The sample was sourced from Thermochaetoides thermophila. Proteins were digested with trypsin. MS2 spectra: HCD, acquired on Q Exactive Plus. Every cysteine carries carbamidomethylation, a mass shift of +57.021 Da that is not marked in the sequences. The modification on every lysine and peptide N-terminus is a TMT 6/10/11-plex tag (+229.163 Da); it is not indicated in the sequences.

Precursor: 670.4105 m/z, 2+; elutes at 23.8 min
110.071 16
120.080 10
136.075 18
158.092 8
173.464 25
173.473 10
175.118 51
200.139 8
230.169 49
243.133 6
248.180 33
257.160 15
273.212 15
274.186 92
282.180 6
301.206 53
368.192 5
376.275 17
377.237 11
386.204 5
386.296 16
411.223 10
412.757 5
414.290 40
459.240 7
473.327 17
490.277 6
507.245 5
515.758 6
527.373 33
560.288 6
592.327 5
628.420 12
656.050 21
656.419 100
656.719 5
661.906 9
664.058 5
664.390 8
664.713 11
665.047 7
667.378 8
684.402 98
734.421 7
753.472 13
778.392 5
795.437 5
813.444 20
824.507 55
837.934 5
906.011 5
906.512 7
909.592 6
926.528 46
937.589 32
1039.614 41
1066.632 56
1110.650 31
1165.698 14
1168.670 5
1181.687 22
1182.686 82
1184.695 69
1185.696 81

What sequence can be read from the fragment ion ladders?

The precursor sits at m/z 670.4105 with charge 2+, so the neutral mass is 1338.806 Da.

In the y series, reading runs from the C-terminus and begins at water plus a proton (19.018):
y1 175.118: +156.100 = R
y2 274.186: +99.068 = V
y 684.402: +410.216 = unidentified residues
y 813.444: +129.042 = E
y 926.528: +113.084 = L/I
y 1039.614: +113.086 = L/I
Delta mass, final y ion to intact peptide (MH+): 300.20 = A with the terminal +229.16

b ions: N-terminus first, starting mass one proton (1.007):
b1 301.206: +300.199 = A with the terminal +229.16
b2 414.290: +113.084 = L/I
b3 527.373: +113.083 = L/I
b4 656.419: +129.046 = E
b5 753.472: +97.053 = P
b6 824.507: +71.035 = A
b7 937.589: +113.082 = L/I
b8 1066.632: +129.043 = E
b9 1165.698: +99.066 = V
Going from the last b ion to the whole peptide (MH+ minus water): 156.11 = R

The matched peptide reads AILEPAIEVR and has a calculated mass of 1338.807 Da. Caveat: nothing in these steps tells L from I.

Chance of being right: 99%
Fragment ions: 158.092 -> y_1-NH3, 175.118 -> y_1, 230.169 -> intact tag, 243.133 -> int(LE), 257.160 -> y_2-NH3, 273.212 -> a_1, 274.186 -> y_2, 282.180 -> int(PAI), 301.206 -> b_1, 386.204 -> y_3-NH3, 386.296 -> a_2, 411.223 -> int(LEPA), 414.290 -> b_2, 527.373 -> b_3, 628.420 -> a_4, 656.419 -> b_4, 667.378 -> y_6-NH3, 684.402 -> y_6, 753.472 -> b_5, 795.437 -> y_7-H2O, 813.444 -> y_7, 824.507 -> b_6, 909.592 -> a_7, 926.528 -> y_8, 937.589 -> b_7, 1039.614 -> y_9, 1066.632 -> b_8, 1165.698 -> b_9